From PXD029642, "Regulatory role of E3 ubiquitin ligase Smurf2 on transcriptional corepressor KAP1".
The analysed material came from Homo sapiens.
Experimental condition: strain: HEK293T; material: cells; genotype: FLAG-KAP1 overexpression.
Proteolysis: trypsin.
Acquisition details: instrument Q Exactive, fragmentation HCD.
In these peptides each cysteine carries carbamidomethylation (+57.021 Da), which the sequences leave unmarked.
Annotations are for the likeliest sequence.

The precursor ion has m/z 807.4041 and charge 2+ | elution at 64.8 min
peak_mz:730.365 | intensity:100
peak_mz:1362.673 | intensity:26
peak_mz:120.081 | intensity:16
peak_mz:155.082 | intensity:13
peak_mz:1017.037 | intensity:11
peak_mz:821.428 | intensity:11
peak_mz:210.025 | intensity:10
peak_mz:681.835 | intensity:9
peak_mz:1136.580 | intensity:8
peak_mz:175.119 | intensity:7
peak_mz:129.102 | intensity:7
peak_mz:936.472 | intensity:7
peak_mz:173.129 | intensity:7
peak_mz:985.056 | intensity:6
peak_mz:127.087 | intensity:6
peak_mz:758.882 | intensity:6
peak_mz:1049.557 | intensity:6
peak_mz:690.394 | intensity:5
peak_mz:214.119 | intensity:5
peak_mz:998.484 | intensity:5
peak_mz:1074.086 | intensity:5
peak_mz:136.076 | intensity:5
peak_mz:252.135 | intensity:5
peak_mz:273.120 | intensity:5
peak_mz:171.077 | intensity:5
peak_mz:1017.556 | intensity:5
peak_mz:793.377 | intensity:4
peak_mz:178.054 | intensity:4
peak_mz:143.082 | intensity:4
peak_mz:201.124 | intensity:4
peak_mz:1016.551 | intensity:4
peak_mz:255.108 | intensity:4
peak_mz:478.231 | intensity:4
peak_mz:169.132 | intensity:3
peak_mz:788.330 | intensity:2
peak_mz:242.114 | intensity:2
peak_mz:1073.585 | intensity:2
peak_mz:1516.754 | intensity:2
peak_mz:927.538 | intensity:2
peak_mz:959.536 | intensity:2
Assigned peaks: y1 +R = 175.119, y6 = 690.394, y7 +M = 821.428, y8 +D = 936.472, y9 +L = 1049.557, y10 +S = 1136.580, y12 +PE = 1362.673, y12 2+ = 681.835, y13 2+ +P = 730.365, y14 +G = 1516.754, y14 2+ = 758.882, b2 +PG = 155.082, b3 +P = 252.135, b5 +PE = 478.231, b8 +SLD = 793.377, a2 = 127.087, SL-CO internal = 173.129, SL internal = 201.124, imm(F) = 120.081
Best match: PGPPESLDMGPLTFR (prob. 99%)
Molecular formula: C72H112N18O22S
Mass error: +1.1 ppm
Share of listed intensity explained: 72%
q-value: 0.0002
Precursor neutral mass: 1612.794 Da